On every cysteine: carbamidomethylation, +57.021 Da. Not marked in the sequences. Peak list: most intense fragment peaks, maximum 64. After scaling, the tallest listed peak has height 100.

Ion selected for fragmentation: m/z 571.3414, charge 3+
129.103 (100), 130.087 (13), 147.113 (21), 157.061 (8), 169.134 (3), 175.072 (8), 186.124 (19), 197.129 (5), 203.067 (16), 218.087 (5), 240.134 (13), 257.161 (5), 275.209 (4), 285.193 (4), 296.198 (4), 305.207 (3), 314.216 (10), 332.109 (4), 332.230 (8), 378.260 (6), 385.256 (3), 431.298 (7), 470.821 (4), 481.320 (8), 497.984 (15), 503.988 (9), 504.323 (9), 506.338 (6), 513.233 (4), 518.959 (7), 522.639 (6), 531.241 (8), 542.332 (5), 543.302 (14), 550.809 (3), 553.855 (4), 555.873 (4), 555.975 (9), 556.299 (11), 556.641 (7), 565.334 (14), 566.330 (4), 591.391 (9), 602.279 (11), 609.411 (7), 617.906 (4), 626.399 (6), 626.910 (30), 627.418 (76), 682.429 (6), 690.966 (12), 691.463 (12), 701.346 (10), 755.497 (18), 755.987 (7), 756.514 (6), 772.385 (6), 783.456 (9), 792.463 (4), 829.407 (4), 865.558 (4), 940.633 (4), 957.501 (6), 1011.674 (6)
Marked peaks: 147.113 y1, 275.209 y2, 332.230 y3, 431.298 y4, 627.418 y6, 314.216 y6^2+, 378.260 y7^2+, 940.633 y9, 470.821 y9^2+, 1011.674 y10, 506.338 y10^2+, 555.873 y11^2+, 591.391 y12^2+, 626.910 y13^2+, 503.988 y15^3+, 542.332 y16^3+, 203.067 b2, 332.109 b3, 531.241 b5, 602.279 b6, 701.346 b7, 772.385 b8, 829.407 b9, 957.501 b10, 543.302 b11^2+, 783.456 b16^2+, 129.103 y1-H2O, 130.087 y1-NH3, 513.233 b5-H2O, 175.072 a2, 565.334 prec-H2O^3+, 169.134 int PV-CO, 186.124 int GK, 197.129 int PV, 257.161 int AGK, 285.193 int VGK, 296.198 int PVV, 385.256 int AGKK, 504.323 y15^3+ M+1
Peptide matches:
- SDEKAAVAGKKPVVGKK [99%]
Elemental formula: C75H134N22O23 | Monoisotopic mass: 1710.9992 Da | Precursor error: +1.8 ppm | Matched intensity: 72% | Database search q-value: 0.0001 | Protein: Large ribosomal subunit protein uL4 (RPL4, P36578) | Organism: Homo sapiens | Residues the ladder does not order: P12-V13

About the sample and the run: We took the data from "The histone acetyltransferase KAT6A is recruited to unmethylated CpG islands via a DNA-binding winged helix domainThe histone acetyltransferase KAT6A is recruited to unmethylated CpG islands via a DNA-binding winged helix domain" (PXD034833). This sample is of Homo sapiens origin. The protease here was trypsin. The mass spectrometer used was Q Exactive HF, with HCD as the fragmentation method.